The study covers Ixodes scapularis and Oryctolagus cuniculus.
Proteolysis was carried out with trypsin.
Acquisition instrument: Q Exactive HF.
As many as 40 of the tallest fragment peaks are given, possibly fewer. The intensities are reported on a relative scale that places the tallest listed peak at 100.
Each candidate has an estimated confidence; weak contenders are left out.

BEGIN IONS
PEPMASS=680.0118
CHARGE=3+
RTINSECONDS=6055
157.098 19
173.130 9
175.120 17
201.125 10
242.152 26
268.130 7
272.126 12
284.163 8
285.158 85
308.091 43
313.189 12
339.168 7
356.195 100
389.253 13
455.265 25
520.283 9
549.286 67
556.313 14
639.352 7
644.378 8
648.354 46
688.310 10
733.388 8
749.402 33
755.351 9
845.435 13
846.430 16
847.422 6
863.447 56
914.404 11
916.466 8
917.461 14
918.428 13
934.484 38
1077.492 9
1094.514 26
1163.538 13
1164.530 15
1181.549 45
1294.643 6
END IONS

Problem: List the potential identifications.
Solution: [Carbamyl]-LQAVTTSLSC[Carbamidomethyl]ANTVC[Carbamidomethyl]TLR
Chance of being right: 90%

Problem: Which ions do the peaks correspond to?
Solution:
356.195 b3
285.158 b2
549.286 y4
863.447 y7
648.354 y5
1181.549 y10
934.484 y8
749.402 y6
1094.514 y9
455.265 b4
157.098 b1
175.120 y1
1164.530 y10-NH3
917.461 y8-NH3
556.313 b5
389.253 y3
1163.538 y10-H2O
845.435 y7-H2O
201.125 int VT
1077.492 y9-NH3
173.130 int VT-CO
916.466 y8-H2O
339.168 b3-NH3
639.352 b6-H2O
268.130 b2-NH3
1294.643 y11

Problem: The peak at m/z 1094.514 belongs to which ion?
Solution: For m/z 1094.514, the assignment is y9: the last 9 residues (CANTVCTLR), charge 1+.

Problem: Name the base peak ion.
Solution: The signal at m/z 356.195 corresponds to b3, namely the first 3 residues (LQA), charge 1+.

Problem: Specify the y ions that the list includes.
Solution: y1, y3, y4, y5, y6, y7, y8, y9, y10 and y11.